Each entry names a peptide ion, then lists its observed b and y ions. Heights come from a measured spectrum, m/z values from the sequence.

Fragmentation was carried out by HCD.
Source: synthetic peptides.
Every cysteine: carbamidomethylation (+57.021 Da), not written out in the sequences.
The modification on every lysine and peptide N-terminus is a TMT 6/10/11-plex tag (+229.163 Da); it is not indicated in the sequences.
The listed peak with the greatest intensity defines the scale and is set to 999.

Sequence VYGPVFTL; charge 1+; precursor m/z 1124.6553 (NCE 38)
329.2386 -- 999 = b1
549.3234 -- 509 = b3
492.3019 -- 490 = b2
745.4446 -- 190 = b5
646.3762 -- 80 = b4
892.5130 -- 70 = b6
233.1496 -- 40 = y2
380.2180 -- 20 = y3
576.3392 -- 20 = y5
993.5607 -- 20 = b7

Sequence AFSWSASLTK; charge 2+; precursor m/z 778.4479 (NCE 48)
301.2073 -- 999 = b1
448.2757 -- 529 = b2
535.3077 -- 519 = b3
376.2757 -- 320 = y1
477.3234 -- 250 = y2
808.4191 -- 200 = b5
721.3871 -- 140 = b4
677.4395 -- 110 = y4
879.4562 -- 100 = b6
966.4882 -- 90 = b7
590.4075 -- 60 = y3
835.5087 -- 60 = y6
748.4766 -- 50 = y5
1021.5880 -- 20 = y7

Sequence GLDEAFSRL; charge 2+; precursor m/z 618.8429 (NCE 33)
515.3027 -- 999 = b3
722.3832 -- 739 = y6
553.2956 -- 679 = b8++
715.3824 -- 539 = b5
644.3453 -- 470 = b4
593.3406 -- 400 = y5
862.4508 -- 290 = b6
949.4828 -- 120 = b7
287.1917 -- 100 = b1
400.2757 -- 100 = b2
837.4101 -- 90 = y7
950.4942 -- 90 = y8
288.2030 -- 50 = y2
132.1019 -- 40 = y1
375.2350 -- 40 = y3
522.3035 -- 40 = y4

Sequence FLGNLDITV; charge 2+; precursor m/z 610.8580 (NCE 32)
889.4981 -- 999 = b6
219.1339 -- 410 = y2
661.3871 -- 300 = b4
1002.5822 -- 190 = b7
774.4711 -- 100 = b5
490.3227 -- 80 = b2
377.2386 -- 70 = b1
547.3442 -- 50 = b3
118.0863 -- 30 = y1